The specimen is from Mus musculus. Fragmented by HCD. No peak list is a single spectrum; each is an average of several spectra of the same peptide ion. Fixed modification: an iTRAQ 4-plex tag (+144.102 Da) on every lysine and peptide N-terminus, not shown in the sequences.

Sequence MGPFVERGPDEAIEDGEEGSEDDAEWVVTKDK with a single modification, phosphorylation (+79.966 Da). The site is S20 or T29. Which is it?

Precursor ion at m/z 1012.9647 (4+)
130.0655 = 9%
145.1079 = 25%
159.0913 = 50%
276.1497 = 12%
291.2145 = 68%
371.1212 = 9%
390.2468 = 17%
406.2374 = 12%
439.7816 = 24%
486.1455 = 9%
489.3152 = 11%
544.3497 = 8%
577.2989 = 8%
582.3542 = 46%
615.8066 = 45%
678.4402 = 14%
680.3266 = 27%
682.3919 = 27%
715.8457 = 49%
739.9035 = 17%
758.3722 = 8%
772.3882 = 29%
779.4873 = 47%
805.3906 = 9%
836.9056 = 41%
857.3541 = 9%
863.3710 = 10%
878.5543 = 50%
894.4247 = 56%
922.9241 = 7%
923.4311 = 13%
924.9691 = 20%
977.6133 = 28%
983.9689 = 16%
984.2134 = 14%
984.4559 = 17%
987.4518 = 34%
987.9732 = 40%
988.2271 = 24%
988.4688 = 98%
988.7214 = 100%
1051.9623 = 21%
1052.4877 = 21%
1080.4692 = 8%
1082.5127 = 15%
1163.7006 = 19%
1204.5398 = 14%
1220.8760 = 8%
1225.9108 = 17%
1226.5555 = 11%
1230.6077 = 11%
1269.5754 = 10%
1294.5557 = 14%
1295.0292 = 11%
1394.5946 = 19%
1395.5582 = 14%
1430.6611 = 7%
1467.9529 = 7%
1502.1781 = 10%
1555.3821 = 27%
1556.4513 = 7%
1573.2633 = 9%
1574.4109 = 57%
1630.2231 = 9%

What is seen for y7²⁺ at 582.3542, y4 at 779.4873 and y5 at 878.5543 fits S20 and does not fit T29. The modified residue is S20: MGPFVERGPDEAIEDGEEGS[Phospho]EDDAEWVVTKDK.

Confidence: 99%
Interpreted peaks: {"145.1079": "intact tag", "159.0913": "imm. W", "276.1497": "b1", "291.2145": "y1", "390.2468": "y4²⁺", "406.2374": "y2", "439.7816": "y5²⁺", "489.3152": "y6²⁺", "577.2989": "b4", "582.3542": "y7²⁺", "615.8066": "b10²⁺", "678.4402": "y3", "680.3266": "b11²⁺", "682.3919": "y9²⁺", "715.8457": "b12²⁺", "739.9035": "y10²⁺", "772.3882": "b13²⁺", "779.4873": "y4", "805.3906": "b6", "836.9056": "b14²⁺", "878.5543": "y5", "894.4247": "b15²⁺", "922.9241": "b16²⁺", "923.4311": "b16²⁺+i", "924.9691": "y14-H3PO4²⁺", "977.6133": "y6", "987.4518": "b17²⁺", "988.4688": "prec-H3PO4⁴⁺", "988.7214": "prec-H3PO4⁴⁺+i", "1051.9623": "b18²⁺", "1080.4692": "b19²⁺", "1082.5127": "y17-H3PO4²⁺", "1163.7006": "y7", "1204.5398": "y19-H3PO4²⁺", "1230.6077": "b10", "1294.5557": "b23-H3PO4²⁺", "1394.5946": "b25-H3PO4²⁺", "1430.6611": "b12"}